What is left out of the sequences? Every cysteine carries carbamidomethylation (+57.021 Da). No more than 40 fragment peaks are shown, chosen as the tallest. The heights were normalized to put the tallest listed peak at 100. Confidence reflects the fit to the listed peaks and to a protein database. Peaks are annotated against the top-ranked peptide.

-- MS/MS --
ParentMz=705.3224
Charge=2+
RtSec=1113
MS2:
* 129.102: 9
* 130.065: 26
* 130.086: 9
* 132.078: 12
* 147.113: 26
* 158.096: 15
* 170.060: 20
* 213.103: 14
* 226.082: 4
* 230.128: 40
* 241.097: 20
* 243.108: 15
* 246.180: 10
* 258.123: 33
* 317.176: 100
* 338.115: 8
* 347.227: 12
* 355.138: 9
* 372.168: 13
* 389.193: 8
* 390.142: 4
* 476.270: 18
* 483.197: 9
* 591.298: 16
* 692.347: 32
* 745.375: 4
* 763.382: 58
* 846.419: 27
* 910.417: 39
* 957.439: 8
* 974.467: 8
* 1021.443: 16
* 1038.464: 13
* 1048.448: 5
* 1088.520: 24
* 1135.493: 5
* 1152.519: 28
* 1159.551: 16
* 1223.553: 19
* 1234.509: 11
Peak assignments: y1 = 147.113, y2 = 246.180, y3 = 347.227, y4 = 476.270, y5 = 591.298, y6 = 692.347, y7 = 763.382, y8 = 910.417, y9 = 1038.464, y10 = 1152.519, y11 = 1223.553, b2 = 258.123, b3 = 372.168, y1-H2O = 129.102, y1-NH3 = 130.086, y7-H2O = 745.375, y8-CH4SO = 846.419, y9-NH3 = 1021.443, y10-CH4SO = 1088.520, y10-NH3 = 1135.493, y11-CH4SO = 1159.551, b3-NH3 = 355.138, b4-NH3 = 483.197, a2 = 230.128, int NQ = 243.108, int NQM[Oxidation] = 390.142
Peptide call: WANQM[Oxidation]ATDETVK
Confidence in the match: near certain, 99%
Modified residues: oxidation on M5
Elemental formula: C59H92N16O22S
Theoretical neutral mass: 1408.6293 Da
Share of listed intensity explained: 66%
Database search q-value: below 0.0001
From protein: Uncharacterized protein (SMACR_01474, A0A8S8ZUC3)
Residues: 862-873
Protein's organism: Sordaria macrospora

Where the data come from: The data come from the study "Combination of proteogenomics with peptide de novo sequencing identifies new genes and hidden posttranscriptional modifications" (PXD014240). The sample was prepared from Sordaria macrospora. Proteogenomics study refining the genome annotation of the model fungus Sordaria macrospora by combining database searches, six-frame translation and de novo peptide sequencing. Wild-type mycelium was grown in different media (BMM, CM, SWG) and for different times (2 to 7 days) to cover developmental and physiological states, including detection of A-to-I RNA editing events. Protein cleavage by trypsin.